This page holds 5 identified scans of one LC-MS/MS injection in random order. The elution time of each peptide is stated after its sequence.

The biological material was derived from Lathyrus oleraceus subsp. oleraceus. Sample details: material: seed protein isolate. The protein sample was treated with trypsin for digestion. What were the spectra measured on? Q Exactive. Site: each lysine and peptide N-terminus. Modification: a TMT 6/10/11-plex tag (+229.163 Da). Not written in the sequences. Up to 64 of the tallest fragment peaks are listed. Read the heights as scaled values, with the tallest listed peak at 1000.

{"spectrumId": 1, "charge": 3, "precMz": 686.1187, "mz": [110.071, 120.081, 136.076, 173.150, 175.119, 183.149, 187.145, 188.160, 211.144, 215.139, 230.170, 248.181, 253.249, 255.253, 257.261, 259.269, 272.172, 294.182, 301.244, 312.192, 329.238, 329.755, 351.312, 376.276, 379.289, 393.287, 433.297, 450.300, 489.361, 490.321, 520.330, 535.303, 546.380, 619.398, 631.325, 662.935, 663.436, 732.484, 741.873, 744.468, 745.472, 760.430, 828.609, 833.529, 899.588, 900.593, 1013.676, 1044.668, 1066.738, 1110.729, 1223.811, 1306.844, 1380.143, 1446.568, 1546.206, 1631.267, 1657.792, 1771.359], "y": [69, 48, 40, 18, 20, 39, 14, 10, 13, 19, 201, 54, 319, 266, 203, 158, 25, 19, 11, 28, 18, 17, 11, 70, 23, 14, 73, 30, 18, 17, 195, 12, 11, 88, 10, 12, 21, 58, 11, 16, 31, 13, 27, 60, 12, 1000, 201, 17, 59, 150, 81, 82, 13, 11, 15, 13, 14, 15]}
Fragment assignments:
mz,ion
183.149,int(IP-CO)
187.145,int(IT-CO)
211.144,int(IP)
215.139,int(IT)
230.170,whole tag
294.182,int(PIT-H2O)
301.244,a_1
312.192,int(PIT)
329.238,b_1
376.276,y_1
393.287,b_3(2+)
433.297,y_2
520.330,y_3
619.398,y_4
662.935,b_8(2+)
732.484,y_5
833.529,y_6
900.593,b_4
1013.676,b_5
1110.729,b_6
1223.811,b_7
1306.844,b_8-H2O
Candidate peptides:
1) VKVDIPITLVSGK [high, 99%]
Elution time: 68.5 minutes

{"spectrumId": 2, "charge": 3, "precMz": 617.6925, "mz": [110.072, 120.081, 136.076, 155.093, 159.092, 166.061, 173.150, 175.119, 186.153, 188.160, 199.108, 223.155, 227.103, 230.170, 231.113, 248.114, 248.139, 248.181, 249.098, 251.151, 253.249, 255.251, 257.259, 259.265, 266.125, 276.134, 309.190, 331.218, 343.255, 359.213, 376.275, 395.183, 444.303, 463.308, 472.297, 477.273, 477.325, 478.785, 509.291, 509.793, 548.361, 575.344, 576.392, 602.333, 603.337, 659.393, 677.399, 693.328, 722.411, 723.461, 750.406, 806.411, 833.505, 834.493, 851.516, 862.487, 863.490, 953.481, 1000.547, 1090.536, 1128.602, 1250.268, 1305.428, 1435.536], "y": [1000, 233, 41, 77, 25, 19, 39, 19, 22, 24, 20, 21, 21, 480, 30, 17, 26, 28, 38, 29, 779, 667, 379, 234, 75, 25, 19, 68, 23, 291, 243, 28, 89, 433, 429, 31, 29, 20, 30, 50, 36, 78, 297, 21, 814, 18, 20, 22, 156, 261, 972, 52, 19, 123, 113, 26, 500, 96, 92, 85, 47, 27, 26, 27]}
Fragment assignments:
mz,ion
110.072,Imm-H
120.081,Imm-F
223.155,y_2-H2O(2+)
230.170,whole tag
248.139,int(QF-CO)
251.151,int(LH)
266.125,int(HQ)
276.134,int(QF)
331.218,a_1
359.213,b_1
376.275,y_1
444.303,a_2
463.308,y_2
472.297,b_2
575.344,a_3
576.392,y_3
603.337,b_3
722.411,a_4
723.461,y_4
750.406,b_4
833.505,y_5-H2O
834.493,y_5-NH3
851.516,y_5
863.490,b_5
1000.547,b_6
1128.602,b_7
Candidate peptides:
1) EIMFLHQFLSK [high, 99%]
Elution time: 72.0 minutes

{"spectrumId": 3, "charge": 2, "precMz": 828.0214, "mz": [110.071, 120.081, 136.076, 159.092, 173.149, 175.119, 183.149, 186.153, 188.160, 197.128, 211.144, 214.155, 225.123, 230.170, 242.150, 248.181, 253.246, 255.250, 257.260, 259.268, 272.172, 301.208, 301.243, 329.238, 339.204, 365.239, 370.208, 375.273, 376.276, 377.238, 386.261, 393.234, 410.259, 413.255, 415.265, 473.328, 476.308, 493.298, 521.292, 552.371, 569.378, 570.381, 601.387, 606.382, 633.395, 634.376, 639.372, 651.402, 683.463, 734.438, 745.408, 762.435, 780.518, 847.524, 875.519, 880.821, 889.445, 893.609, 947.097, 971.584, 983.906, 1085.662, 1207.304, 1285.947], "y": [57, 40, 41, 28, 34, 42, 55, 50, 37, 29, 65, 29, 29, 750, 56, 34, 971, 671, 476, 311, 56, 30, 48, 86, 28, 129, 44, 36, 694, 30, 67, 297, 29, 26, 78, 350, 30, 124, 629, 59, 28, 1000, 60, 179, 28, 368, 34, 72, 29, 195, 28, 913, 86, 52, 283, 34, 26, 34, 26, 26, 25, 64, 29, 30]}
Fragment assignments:
mz,ion
136.076,Imm-Y
183.149,int(IP-CO)
211.144,int(IP)
214.155,int(QI-CO)
230.170,whole tag
242.150,int(QI)
339.204,int(QIP)
365.239,a_1
370.208,int(QIQ)
376.276,y_1
393.234,b_1
473.328,y_2
493.298,a_2
521.292,b_2
552.371,y_3-H2O
570.381,y_3
606.382,a_3
634.376,b_3
683.463,y_4
734.438,a_4
745.408,b_4-NH3
762.435,b_4
780.518,y_5
847.524,a_5
875.519,b_5
893.609,y_6
1085.662,b_7
Candidate peptides:
1) YQIQIPLPPK [high, 99%]
Elution time: 68.7 minutes

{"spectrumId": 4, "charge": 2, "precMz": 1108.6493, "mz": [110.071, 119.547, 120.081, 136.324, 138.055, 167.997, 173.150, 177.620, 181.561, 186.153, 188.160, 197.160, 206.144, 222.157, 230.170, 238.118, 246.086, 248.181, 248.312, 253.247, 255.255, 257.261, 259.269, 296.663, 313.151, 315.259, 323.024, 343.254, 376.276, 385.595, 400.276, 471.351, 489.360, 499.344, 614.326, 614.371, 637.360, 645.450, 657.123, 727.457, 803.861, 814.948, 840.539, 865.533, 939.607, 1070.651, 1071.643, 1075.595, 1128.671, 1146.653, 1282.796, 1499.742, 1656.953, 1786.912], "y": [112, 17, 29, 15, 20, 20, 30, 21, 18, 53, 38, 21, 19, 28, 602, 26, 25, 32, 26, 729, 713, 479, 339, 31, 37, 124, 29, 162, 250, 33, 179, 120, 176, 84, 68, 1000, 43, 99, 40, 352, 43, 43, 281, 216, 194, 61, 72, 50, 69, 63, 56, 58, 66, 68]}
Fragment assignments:
mz,ion
110.071,Imm-H
230.170,whole tag
315.259,a_1
343.254,b_1
376.276,y_1
400.276,b_2
471.351,a_3
489.360,y_2
499.344,b_3
614.371,b_4
645.450,y_4
727.457,b_5
840.539,b_6
865.533,y_6
939.607,b_7
1070.651,b_8
1146.653,y_9
Candidate peptides:
1) LGVDILVMGSHGYGVIK [high, 99%]
Elution time: 74.9 minutes

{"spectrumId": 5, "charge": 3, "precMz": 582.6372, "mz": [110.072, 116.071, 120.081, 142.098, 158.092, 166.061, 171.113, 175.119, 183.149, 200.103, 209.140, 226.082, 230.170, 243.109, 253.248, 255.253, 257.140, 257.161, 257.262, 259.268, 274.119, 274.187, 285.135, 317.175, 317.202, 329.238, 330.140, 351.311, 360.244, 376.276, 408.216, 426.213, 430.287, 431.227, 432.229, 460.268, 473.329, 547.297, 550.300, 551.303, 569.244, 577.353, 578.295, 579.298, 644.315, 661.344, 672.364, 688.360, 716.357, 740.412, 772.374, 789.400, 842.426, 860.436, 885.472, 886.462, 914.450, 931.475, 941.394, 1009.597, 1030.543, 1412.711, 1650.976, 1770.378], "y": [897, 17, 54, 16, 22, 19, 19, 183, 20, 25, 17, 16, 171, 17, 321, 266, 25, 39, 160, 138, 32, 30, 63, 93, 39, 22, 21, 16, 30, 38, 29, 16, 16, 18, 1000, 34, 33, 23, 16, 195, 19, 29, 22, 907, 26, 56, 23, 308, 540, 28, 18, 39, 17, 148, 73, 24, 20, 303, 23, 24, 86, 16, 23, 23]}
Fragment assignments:
mz,ion
110.072,Imm-H
120.081,Imm-F
158.092,y_1-NH3
171.113,int(VA)
175.119,y_1
200.103,int(AQ)
230.170,whole tag
243.109,int(QN)
257.140,int(FH-CO)
257.161,y_2-NH3
274.119,int(SW)
274.187,y_2
285.135,int(FH)
317.202,b_1
330.140,int(QNS)
408.216,b_5(2+)
432.229,b_2
460.268,y_3
547.297,y_4
551.303,a_3
579.298,b_3
644.315,y_5-NH3
661.344,y_5
688.360,a_4
716.357,b_4
772.374,y_6-NH3
789.400,y_6
842.426,y_7-H2O
860.436,y_7
886.462,b_6
914.450,y_8-NH3
931.475,y_8
1030.543,y_9
Candidate peptides:
1) SDFHVAAQNSWVR [high, 99%]
Elution time: 43.4 minutes